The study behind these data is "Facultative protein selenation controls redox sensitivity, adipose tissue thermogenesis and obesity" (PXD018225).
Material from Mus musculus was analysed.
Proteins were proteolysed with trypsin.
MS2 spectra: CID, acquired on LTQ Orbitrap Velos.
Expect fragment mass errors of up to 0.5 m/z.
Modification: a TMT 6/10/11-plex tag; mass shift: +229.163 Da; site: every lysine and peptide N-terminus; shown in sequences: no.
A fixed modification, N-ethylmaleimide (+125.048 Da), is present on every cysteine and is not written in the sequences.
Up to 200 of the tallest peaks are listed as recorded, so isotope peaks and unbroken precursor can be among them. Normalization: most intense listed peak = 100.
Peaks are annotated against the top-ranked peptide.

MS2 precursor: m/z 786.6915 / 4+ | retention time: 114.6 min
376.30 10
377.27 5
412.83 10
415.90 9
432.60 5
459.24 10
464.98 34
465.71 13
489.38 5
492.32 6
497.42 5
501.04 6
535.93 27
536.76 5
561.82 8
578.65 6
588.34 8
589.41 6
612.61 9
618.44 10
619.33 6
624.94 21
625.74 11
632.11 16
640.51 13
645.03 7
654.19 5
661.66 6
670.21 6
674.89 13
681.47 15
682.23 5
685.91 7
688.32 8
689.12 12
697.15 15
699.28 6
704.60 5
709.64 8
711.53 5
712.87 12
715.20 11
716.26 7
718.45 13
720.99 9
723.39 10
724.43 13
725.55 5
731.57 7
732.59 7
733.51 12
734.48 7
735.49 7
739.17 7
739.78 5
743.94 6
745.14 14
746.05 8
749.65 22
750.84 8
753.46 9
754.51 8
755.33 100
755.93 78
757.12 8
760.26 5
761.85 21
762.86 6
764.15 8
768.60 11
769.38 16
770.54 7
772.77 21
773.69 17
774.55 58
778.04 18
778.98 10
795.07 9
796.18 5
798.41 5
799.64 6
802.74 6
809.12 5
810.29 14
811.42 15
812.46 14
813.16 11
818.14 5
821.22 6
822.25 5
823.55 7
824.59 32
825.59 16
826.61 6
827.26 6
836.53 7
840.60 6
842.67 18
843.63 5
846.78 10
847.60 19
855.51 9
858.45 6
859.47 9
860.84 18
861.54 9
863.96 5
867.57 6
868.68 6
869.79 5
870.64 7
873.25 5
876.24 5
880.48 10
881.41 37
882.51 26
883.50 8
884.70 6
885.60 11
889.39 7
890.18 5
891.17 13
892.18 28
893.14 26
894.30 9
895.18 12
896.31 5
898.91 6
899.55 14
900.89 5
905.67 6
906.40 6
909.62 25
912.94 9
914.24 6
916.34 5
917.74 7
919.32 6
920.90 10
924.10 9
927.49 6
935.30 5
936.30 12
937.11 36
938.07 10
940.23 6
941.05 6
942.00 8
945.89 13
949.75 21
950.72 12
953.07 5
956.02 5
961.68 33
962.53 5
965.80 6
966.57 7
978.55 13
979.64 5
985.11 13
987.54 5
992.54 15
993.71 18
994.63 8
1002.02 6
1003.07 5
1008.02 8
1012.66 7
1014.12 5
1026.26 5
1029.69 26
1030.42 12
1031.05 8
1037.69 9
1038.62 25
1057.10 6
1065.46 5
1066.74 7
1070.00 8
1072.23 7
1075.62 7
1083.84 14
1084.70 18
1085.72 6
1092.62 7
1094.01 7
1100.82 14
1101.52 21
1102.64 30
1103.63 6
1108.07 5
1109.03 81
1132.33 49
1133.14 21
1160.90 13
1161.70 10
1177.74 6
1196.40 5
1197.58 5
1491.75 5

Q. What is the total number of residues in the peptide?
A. 23 residues.

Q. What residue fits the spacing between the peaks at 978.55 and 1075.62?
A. The gap equals 97.07 and corresponds to proline (P), which has a residue mass of 97.05.

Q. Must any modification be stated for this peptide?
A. None.

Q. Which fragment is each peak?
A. 376.30 = y1; 733.51 = y2; 1083.84 = y15^2; 1132.33 = y16^2; 1160.90 = y17^2; 774.55 = y17^3; 640.51 = b4; 753.46 = b5; 824.59 = b6; 881.41 = b7; 978.55 = b8; 1075.62 = b9; 811.42 = b14^2; 985.11 = b17^2; 755.33 = y16^3 or b13^2; 734.48 = y2 13C; 825.59 = b6 13C; 882.51 = b7 13C; 979.64 = b8 13C

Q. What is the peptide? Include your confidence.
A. IPEALAGPPNDFGLFLSDDDPKK (very high)

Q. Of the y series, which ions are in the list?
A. y1, y2, y15, y16 and y17.

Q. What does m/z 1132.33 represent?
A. The ion y16^2 gives the peak at m/z 1132.33; it corresponds to the last 16 residues (PPNDFGLFLSDDDPKK), charge 2+.

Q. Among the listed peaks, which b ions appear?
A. b4, b5, b6, b7, b8, b9, b14 and b17.